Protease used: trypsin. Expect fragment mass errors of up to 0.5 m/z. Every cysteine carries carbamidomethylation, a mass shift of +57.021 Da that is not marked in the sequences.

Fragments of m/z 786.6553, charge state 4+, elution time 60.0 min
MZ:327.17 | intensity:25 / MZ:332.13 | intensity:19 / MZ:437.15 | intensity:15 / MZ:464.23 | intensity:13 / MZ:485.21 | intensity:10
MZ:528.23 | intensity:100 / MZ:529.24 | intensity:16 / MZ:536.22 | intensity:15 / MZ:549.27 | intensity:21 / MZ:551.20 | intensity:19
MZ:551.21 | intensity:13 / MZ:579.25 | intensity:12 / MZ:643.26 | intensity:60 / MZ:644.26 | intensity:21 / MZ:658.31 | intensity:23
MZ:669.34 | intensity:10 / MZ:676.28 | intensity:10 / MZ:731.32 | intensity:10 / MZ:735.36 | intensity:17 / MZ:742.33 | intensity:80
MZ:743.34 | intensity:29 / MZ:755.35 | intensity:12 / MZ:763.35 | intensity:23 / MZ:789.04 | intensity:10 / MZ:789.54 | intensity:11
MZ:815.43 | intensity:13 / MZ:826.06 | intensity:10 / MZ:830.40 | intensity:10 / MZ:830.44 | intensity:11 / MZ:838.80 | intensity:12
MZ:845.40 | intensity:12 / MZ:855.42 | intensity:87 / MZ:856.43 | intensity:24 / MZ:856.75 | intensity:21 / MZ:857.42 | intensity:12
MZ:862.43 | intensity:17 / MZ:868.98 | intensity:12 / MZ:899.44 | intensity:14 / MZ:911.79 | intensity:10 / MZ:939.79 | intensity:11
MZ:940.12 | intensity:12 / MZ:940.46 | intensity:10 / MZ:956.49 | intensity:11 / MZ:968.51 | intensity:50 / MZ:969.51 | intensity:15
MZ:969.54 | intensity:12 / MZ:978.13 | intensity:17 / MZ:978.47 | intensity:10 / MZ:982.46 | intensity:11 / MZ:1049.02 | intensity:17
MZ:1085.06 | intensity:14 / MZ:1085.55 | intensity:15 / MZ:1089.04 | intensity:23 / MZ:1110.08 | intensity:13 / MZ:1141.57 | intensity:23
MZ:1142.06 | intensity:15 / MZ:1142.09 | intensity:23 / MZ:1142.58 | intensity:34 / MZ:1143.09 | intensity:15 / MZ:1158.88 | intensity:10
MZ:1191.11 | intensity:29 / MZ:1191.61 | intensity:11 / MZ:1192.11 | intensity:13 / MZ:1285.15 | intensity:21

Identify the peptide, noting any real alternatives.
VLNSYWVNADAIYKYFEVILVDPM(ox)HK, probability 0.98

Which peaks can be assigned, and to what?
y4 at 528.23 | y5 at 643.26 | y6 at 742.33 | y7 at 855.42 | y8 at 968.51 | y14^2 at 899.44 | y15^2 at 956.49 | y17^2 at 1049.02 | y19^2 at 1141.57 | y20^2 at 1191.11 | b3 at 327.17 | b6 at 763.35 | b7 at 862.43 | b13^2 at 755.35 | b18^2 at 1089.04 | b7-NH3 at 845.40 | a5 at 549.27 | a6 at 735.36 | y4 iso1 at 529.24 | y5 iso1 at 644.26 | y6 iso1 at 743.34 | y7 iso1 at 856.43 | y8 iso1 at 969.51